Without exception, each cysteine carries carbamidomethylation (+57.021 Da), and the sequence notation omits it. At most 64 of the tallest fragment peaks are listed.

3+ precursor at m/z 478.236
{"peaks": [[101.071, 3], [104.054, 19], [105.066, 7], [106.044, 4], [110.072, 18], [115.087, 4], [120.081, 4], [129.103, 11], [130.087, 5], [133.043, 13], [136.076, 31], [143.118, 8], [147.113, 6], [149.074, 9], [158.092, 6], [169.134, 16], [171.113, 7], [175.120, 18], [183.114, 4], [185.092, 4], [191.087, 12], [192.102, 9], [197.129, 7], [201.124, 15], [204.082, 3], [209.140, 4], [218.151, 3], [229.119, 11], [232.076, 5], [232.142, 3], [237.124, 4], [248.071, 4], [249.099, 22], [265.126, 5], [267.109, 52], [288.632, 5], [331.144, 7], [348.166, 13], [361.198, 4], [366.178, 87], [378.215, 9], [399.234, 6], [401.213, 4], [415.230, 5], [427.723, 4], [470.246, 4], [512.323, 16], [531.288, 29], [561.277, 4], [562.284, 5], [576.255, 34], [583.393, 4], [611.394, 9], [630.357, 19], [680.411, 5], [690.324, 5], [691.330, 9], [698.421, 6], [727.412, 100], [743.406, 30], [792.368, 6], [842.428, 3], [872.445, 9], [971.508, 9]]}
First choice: MCAVVEPDKVER
Estimated probability: 90%
Molecular formula: C59H101N17O20S2; Intensity explained: 13%; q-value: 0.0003; Source protein: Phosphoribosylformylglycinamidine synthase subunit PurL (purL, A0ABY3Z3V4); Measured neutral mass: 1431.686 Da; Order not shown by the fragments: M1-V4, P7-E11
Peak assignments: 743.406 y(6) | 104.054 imm(M) | 175.120 y(1) | 133.043 imm(C(cam)) | 872.445 y(7) | 971.508 y(8) | 158.092 y(1)-NH3 | 427.723 y(7)-H2O²⁺

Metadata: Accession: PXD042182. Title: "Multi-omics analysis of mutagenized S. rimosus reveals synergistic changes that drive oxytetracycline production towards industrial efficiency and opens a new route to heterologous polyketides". The sample comes from Streptomyces rimosus subsp. rimosus. Protein digestion was performed with trypsin. Data acquired on Q Exactive HF. Processing: isotope clusters collapsed and converted to charge 1; other peaks left as measured.